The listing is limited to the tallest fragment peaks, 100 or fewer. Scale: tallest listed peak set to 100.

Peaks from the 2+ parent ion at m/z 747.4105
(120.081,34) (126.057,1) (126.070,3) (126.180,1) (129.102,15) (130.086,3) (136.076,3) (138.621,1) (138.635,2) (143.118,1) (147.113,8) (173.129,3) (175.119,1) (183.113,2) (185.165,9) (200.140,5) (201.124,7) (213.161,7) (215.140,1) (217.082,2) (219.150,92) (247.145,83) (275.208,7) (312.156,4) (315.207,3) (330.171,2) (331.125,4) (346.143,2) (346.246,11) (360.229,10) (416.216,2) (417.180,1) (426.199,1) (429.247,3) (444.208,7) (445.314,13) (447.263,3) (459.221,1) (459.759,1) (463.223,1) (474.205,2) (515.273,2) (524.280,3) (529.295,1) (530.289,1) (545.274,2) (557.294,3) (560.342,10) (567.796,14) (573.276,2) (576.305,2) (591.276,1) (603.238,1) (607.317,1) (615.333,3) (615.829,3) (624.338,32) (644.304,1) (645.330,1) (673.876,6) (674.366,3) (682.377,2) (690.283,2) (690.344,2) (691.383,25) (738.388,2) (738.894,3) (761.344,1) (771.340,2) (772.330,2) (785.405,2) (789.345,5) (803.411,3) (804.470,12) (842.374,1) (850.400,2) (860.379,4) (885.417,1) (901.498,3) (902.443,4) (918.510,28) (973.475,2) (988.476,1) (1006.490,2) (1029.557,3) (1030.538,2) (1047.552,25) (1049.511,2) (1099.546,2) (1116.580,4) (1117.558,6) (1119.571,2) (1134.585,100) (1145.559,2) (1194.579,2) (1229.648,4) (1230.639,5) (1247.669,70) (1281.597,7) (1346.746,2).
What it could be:
1. FVISENIMDVAKK (confidence 50%)
2. FVISENLMDVAKK (confidence 50%)
Precursor neutral mass: 1492.806 Da
Peak assignments, taking the likeliest candidate: y10 1134.585 | a2 219.150 | b2 247.145 | y11 1247.669 | imm. F 120.081 | y11^2 624.338 | y8 918.510 | y9 1047.552 | y6 691.383 | y1-H2O 129.102 | y10^2 567.796 | y4 445.314 | y7 804.470 | y3 346.246 | y5 560.342 | b3 360.229 | int VI-CO 185.165 | y1 147.113 | int IS 201.124 | int ISEN 444.208 | int VI 213.161 | y2 275.208 | y10-NH3 1117.558 | y12^2 673.876 | y11-NH3 1230.639 | int AK 200.140 | y10-H2O 1116.580 | y11-H2O 1229.648 | int SEN 331.125 | y9^2 524.280 | b4 447.263 | y11-NH3^2 615.829 | int IS-CO 173.129 | y11-H2O^2 615.333 | y1-NH3 130.086 | b4-H2O 429.247 | parent-NH3^2 738.894 | int SE 217.082 | y12 1346.746 | y9-H2O^2 515.273 | int NIMD 474.205 | b6 690.344 | int MDV 346.143 | int IS-H2O 183.113 | b5 576.305 | int MDVA 417.180 | y8^2 459.759

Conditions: Species listed for the study: Nitratidesulfovibrio vulgaris str. Hildenborough and Methanococcus maripaludis S2. Experimental condition: treatment: monoculture; material: whole cells; medium: CCMA medium, anaerobic, 37 °C; time: stationary phase. Digestion of the proteins employed trypsin. Measured on Orbitrap Exploris 480 (HCD).